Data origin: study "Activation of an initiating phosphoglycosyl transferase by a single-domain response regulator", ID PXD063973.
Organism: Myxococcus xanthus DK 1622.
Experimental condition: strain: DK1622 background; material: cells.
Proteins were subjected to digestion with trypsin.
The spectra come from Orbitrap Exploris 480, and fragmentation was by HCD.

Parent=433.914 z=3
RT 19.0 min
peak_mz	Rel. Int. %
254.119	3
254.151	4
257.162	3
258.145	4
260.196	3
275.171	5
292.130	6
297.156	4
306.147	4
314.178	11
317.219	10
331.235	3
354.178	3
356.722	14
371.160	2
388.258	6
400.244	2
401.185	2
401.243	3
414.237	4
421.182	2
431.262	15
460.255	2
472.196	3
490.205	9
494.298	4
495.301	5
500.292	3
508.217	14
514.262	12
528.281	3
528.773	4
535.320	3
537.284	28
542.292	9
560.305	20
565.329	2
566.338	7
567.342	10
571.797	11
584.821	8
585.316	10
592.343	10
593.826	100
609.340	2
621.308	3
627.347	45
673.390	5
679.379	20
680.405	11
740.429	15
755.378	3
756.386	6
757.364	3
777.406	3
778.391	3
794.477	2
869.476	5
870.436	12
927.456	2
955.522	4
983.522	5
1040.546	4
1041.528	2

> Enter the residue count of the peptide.
11 residues in total.

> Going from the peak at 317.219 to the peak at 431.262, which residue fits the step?
The spacing comes out at 114.043. That corresponds to asparagine (N), residue mass 114.043.

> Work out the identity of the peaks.
317.219 y3 +LGK; 431.262 y4 +N; 560.305 y5 +E; 673.390 y6 +I; 537.284 y9(2+) +RED; 593.826 y10(2+) +L; 627.347 b5; 314.178 b5(2+); 740.429 b6 +I; 869.476 b7 +E; 983.522 b8 +N; 414.237 y4-NH3; 542.292 y5-H2O; 528.281 y9-H2O(2+); 528.773 y9-NH3(2+); 584.821 y10-H2O(2+); 585.316 y10-NH3(2+); 609.340 b5-H2O; 955.522 a8; 514.262 int(LRED)

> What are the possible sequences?
ILREDIENLGK
Assignment confidence: near certain, 99%